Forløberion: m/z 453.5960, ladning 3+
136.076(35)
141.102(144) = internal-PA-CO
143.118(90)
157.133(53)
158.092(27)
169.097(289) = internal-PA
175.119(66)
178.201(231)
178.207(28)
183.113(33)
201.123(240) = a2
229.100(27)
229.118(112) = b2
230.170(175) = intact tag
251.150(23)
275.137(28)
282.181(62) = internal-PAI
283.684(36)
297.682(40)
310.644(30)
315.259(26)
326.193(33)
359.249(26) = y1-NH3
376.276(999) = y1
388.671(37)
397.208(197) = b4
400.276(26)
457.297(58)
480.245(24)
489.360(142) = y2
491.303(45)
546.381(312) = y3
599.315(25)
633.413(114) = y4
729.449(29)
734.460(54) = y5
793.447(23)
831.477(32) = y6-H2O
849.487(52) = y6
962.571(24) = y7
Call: VEPAIDTSGIK(tmt) (99%)
Modifications: a TMT 6/10/11-plex tag on K11; Chemical formula: C57[13C]4H104N13[15N]O20; Error: +0.4 ppm; Bonds covered: 8 of 10; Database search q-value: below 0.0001; Protein's organism: Mus musculus; Order taken from the database: V1-E2, P3-A4

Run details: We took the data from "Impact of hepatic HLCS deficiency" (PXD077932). Sample source (organism): Mus musculus. The sample: run type: fraction series; material: liver; genotype: Hlcs floxed; time: 24 h fasted; tmt mix: eGFP-injected control and iCre-injected Hlcs liver knockout; fraction: 21. Enzyme: trypsin. How were the spectra acquired? On Orbitrap Fusion Lumos, using HCD.